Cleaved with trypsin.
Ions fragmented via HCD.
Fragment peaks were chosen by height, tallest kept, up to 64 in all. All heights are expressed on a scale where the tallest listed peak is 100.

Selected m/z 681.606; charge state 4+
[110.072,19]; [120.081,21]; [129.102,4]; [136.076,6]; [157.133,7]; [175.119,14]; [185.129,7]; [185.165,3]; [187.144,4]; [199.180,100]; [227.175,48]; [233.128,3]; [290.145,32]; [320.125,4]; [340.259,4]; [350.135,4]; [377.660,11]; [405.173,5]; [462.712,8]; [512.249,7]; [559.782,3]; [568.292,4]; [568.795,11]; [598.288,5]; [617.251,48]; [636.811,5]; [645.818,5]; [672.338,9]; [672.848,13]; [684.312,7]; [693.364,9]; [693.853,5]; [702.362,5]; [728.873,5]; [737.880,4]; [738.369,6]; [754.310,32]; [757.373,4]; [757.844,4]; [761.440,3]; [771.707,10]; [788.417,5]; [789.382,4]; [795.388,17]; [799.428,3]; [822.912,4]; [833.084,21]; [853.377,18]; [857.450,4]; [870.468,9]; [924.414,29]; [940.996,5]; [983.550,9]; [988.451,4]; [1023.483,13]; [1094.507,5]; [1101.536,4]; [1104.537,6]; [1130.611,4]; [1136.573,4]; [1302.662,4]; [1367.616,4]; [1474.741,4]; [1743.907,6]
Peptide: LIIATTRPETIFGDTAVAVHPDDDR (confident)
Elemental formula: C119H191N33O40
Backbone bonds with an ion: 14 of 24
Annotation: y1 175.12, y2 290.15, y3 405.17, y5 617.25, y6 754.31, y6(2+) 377.66, y7 853.38, y8 924.41, y8(2+) 462.71, y9 1023.48, y9(2+) 512.25, y11(2+) 598.29, y13 1367.62, y13(2+) 684.31, y14(2+) 757.84, y21(3+) 771.71, y22(3+) 795.39, y23(3+) 833.08, b2 227.18, b3 340.26, a2 199.18, internal-IA-CO 157.13, internal-IA 185.13, internal-FGD 320.13, imm. H 110.07, imm. F 120.08